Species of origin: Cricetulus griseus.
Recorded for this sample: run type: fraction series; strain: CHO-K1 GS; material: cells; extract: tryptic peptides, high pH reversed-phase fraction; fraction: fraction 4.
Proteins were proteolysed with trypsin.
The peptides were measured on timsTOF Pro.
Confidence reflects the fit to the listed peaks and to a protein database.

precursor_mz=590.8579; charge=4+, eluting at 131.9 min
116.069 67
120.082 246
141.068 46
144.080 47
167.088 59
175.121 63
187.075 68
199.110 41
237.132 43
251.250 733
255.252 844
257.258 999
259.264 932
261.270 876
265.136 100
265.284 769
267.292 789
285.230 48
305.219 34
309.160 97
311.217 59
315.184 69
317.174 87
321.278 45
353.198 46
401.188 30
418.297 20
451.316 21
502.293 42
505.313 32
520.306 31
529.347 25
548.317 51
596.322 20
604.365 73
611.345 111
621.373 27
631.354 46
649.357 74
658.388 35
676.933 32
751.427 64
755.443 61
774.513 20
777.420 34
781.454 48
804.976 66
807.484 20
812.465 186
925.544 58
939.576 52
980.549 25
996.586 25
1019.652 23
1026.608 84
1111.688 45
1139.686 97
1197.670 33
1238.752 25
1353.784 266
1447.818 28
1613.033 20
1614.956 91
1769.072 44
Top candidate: (tmtpro)-SK(tmtpro)DSLVDIIGIC(cam)K(tmtpro), good
Modifications: a TMTpro tag on the N-terminus, a TMTpro tag on K2, carbamidomethylation on C12 and a TMTpro tag on K13
Intensity explained: 8%
Residues whose order the peaks leave open: S1-D3, G10-I11
Interpreted peaks: 451.316 is y1 +K(tmtpro), 611.345 is y2 +C(cam), 781.454 is y4 +GI, 939.576 is b3 +(tmtpro)-SK(tmtpro)D, 1026.608 is b4 +S, 1139.686 is b5 +L, 1238.752 is b6 +V, 1353.784 is b7 +D, 1111.688 is a5
Probably mixed in: (tmtpro)-GWTQALGPEQLLR (3+, m/z 591.67): 529.347 is y4, 548.317 is b2, 649.357 is b3, 658.388 is y5, 755.443 is y6, 777.420 is b4, 812.465 is y7, 925.544 is y8, 996.586 is y9